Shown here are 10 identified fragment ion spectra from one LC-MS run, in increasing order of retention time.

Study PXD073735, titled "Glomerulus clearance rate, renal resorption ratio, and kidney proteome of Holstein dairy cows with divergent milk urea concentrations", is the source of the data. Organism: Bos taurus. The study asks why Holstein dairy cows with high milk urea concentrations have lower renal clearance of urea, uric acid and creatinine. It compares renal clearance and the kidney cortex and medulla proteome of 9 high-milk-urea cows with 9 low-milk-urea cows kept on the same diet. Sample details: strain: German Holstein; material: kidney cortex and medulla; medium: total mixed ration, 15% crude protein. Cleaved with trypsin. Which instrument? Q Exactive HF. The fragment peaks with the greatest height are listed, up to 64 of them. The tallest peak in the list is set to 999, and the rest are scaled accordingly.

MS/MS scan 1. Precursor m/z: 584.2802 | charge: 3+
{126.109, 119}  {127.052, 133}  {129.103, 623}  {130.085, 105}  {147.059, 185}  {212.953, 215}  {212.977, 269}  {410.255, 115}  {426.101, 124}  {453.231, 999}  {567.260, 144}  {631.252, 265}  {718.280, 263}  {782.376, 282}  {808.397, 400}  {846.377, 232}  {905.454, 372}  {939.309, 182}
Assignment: M[Oxidation]RPDDSKPPVYGAC[Propionamide]K [90%]
Bonds covered: 4 of 14; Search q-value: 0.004
Fragment ions: y1-H2O 129.103, y1-NH3 130.085, y8^2 453.231, b5 631.252, b6 718.280, b7-CH4SO 782.376, y7 808.397, b7 846.377, y8 905.454

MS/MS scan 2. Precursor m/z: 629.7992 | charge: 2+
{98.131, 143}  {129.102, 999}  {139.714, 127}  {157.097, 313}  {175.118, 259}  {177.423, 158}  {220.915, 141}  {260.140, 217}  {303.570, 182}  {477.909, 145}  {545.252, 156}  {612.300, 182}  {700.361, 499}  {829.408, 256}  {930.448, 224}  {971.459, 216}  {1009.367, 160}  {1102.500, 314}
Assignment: GVGDTQ[Deamidated]APEIDR [90%]
Bonds covered: 5 of 11; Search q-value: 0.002
Fragment ions: a2 129.102, b2 157.097, y1 175.118, y5-NH3 612.300, y6 700.361, y7 829.408, y8 930.448, y10 1102.500

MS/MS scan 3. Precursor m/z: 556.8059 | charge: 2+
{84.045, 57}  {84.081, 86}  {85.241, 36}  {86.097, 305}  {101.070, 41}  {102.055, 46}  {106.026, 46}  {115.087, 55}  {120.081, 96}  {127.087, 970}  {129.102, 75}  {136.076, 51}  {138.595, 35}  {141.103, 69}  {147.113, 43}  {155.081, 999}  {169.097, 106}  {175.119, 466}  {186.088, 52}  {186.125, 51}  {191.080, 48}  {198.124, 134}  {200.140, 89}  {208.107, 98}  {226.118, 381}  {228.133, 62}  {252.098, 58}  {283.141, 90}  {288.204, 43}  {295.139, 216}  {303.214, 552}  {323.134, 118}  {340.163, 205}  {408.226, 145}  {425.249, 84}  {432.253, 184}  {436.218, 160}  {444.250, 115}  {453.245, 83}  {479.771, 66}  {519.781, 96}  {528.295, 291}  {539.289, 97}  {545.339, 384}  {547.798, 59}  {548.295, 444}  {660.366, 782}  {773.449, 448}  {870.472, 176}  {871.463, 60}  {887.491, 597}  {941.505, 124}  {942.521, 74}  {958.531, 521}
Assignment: GPANLDLEKR [99%]
Bonds covered: 9 of 9; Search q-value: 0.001
Fragment ions: immonium E-H2O 84.045, immonium K-NH3 84.081, immonium L/I 86.097, immonium E 102.055, a2 127.087, int PA-CO 141.103, b2 155.081, int PA 169.097, y1 175.119, int AN 186.088, a3 198.124, int NL-CO 200.140, b3-H2O 208.107, b3 226.118, int NL 228.133, int PAN 283.141, y2 303.214, b4-NH3 323.134, b4 340.163, a5 425.249, y3 432.253, b5-NH3 436.218, y7^2 444.250, b5 453.245, y8^2 479.771, y9-NH3^2 519.781, y9^2 528.295, y4 545.339, prec-H2O^2 547.798, prec-NH3^2 548.295, y5 660.366, y6 773.449, y7-NH3 870.472, y7 887.491, y8-NH3 941.505, y8 958.531

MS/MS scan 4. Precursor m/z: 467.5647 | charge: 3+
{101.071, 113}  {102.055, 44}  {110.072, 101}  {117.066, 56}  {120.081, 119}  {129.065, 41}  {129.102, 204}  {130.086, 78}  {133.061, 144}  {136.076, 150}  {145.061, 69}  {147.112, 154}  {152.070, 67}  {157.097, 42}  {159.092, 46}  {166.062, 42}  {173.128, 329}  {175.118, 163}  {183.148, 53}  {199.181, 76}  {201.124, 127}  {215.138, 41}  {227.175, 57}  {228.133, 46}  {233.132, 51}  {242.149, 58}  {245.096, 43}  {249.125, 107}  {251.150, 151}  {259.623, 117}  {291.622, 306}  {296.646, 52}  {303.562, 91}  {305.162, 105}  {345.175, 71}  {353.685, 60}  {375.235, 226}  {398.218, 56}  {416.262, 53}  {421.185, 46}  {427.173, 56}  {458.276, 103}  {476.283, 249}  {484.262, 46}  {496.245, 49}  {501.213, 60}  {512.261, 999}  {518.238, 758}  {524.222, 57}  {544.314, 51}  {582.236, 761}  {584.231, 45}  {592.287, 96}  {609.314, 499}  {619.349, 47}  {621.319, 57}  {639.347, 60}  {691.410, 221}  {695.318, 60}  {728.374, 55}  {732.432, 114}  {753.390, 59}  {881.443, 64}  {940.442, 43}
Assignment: IHFNPPLPM[Oxidation]M[Dioxidation]R [85%] or another sequence or form [15%]
Bonds covered: 7 of 10; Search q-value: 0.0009
Fragment ions: immonium H 110.072, immonium F 120.081, y1 175.118, int PM[Oxidation] 245.096, b2 251.150, y4-CH4SO^2 259.623, y4^2 291.622, b5-NH3^2 296.646, b5^2 305.162, b6-NH3^2 345.175, b6^2 353.685, b3 398.218, y3-CH4SO 421.185, a4 484.262, b4 512.261, y4-CH4SO 518.238, y4 582.236, b5-NH3 592.287, b5 609.314, y5 695.318, y6-CH4SO 728.374

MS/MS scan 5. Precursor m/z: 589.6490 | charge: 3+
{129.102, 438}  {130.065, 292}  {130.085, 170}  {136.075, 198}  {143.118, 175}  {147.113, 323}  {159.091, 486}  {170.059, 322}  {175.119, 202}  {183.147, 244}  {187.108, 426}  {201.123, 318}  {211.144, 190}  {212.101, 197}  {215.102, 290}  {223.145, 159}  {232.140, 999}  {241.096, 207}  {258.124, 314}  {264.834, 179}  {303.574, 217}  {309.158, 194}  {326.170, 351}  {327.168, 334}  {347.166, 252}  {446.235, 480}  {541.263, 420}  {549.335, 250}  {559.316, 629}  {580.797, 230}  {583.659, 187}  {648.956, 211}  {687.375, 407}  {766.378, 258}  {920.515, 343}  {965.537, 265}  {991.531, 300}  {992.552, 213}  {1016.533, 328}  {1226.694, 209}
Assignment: VDPTQPIDLTQLVN[Deamidated]GR [99%]
Bonds covered: 9 of 15; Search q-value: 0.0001
Fragment ions: y1 175.119, a2 187.108, b2 215.102, y2 232.140, int PTQ-H2O 309.158, int PID 326.170, int PTQ 327.168, y3 347.166, y4 446.235, b5 541.263, y5 559.316, y6 687.375, y9 1016.533

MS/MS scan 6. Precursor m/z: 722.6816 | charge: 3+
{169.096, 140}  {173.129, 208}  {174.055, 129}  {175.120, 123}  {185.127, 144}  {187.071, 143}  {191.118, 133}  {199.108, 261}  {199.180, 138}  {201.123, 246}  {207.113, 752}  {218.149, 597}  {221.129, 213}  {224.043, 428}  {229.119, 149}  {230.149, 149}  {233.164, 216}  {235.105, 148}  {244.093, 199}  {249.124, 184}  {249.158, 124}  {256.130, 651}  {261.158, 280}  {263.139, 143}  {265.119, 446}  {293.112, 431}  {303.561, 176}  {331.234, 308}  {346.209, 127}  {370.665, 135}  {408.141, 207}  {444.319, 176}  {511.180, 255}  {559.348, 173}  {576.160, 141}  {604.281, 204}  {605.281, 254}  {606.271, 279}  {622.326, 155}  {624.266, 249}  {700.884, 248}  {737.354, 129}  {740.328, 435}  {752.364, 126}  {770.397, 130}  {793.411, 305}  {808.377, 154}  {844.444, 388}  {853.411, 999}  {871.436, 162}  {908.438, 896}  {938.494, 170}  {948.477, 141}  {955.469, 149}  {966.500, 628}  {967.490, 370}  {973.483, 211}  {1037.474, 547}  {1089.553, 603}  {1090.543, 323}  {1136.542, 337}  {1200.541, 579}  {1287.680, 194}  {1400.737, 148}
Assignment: TKYW[Dioxidation]ELIYEDSM[Oxidation]DLIAK [85%] or another sequence or form [15%]
Bonds covered: 11 of 16; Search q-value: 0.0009
Fragment ions: y2-NH3 201.123, y2 218.149, b2 230.149, y3 331.234, b5^2 370.665, int YED 408.141, y4 444.319, int YW[Dioxidation]E 511.180, y5 559.348, int YW[Dioxidation]EL 624.266, b5 740.328, y7 793.411, y8-CH4SO 844.444, b6 853.411, y8 908.438, a7 938.494, b7-H2O 948.477, b7 966.500, y9-CH4SO 973.483, y9 1037.474, y10-CH4SO 1136.542, y10 1200.541

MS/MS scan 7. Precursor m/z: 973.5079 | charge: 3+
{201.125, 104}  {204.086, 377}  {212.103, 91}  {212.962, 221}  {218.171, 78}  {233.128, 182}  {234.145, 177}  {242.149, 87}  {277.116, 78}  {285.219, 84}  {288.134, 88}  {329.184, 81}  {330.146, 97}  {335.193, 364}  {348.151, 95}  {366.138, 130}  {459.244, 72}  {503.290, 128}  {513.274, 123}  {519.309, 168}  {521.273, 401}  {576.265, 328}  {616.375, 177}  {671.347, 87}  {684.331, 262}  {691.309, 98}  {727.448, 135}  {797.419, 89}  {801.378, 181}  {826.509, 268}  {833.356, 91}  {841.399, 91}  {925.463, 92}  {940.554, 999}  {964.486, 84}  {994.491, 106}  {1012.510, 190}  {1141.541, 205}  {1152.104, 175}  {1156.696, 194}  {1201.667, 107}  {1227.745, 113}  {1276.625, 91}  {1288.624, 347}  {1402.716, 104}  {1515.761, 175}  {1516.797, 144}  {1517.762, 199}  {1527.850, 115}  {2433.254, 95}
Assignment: RIVVTSAVNPYSLDIFESQLYWTSK picked at isotope +2 [98%]
Bonds covered: 13 of 24; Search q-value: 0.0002
Fragment ions: int VT 201.125, int NP 212.103, y2 234.145, int QL 242.149, int FE 277.116, int WT 288.134, int SQL 329.184, y3 335.193, b10^2 519.309, y4 521.273, int PYSLD 576.265, y5 684.331, b7 727.448, y6 797.419, b8 826.509, y7 925.463, b9 940.554, y8-H2O 994.491, y8 1012.510, y9 1141.541, y10 1288.624

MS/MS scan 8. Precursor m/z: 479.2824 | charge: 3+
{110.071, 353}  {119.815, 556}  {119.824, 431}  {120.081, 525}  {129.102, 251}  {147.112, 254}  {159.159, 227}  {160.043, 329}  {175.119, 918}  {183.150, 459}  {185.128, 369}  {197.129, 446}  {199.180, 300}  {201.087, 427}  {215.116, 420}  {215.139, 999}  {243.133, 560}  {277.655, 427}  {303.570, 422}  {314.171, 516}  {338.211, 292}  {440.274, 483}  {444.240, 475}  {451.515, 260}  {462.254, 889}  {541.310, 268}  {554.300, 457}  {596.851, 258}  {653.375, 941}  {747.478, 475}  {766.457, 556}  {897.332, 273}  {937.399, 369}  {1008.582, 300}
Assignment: ELLAELLVHLER picked at isotope +1 [99%]
Bonds covered: 7 of 11; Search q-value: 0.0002
Fragment ions: immonium H 110.071, y1 175.119, int LA 185.128, int AE 201.087, a2 215.139, b2 243.133, y4^2 277.655, int LAE 314.171, y7^2 440.274, y4 554.300, y10^2 596.851, y5 653.375, y6 766.457, y8 1008.582

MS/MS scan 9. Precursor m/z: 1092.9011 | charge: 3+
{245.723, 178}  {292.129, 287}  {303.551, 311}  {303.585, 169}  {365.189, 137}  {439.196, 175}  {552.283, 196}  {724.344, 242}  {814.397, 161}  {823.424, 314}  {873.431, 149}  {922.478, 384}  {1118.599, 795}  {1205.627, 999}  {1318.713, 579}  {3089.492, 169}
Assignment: YQFLSVTLGDVLTEDQFLSPVVVESDFVK picked at isotope +2 [90%]
Bonds covered: 9 of 28; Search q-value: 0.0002
Fragment ions: b2 292.129, b3 439.196, b4 552.283, y6 724.344, y7 823.424, y8 922.478, y10 1118.599, y11 1205.627, y12 1318.713

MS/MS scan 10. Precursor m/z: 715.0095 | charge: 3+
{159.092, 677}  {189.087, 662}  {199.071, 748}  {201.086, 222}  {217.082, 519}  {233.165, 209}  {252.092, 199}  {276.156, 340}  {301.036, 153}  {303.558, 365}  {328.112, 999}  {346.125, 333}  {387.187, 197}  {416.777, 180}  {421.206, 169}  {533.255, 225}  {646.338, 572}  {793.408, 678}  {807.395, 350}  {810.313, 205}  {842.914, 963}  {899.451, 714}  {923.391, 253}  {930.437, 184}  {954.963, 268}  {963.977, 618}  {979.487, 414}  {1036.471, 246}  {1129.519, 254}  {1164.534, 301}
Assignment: DTELAEELLQWFLQEEK and a sodium ion in place of a proton (+21.982 Da), position not fixed by the fragments [90%]
Fragment ions: immonium W 159.092, a2 189.087, b2-H2O 199.071, b2 217.082, y2 276.156, b3-H2O 328.112, b3 346.125, y3-H2O 387.187, y4 533.255, y5 646.338, y6 793.408, y12^2 807.395, b7 810.313, y13^2 842.914, y14^2 899.451, b8 923.391, y15-H2O^2 954.963, y15^2 963.977, y7 979.487, b9 1036.471, b10 1164.534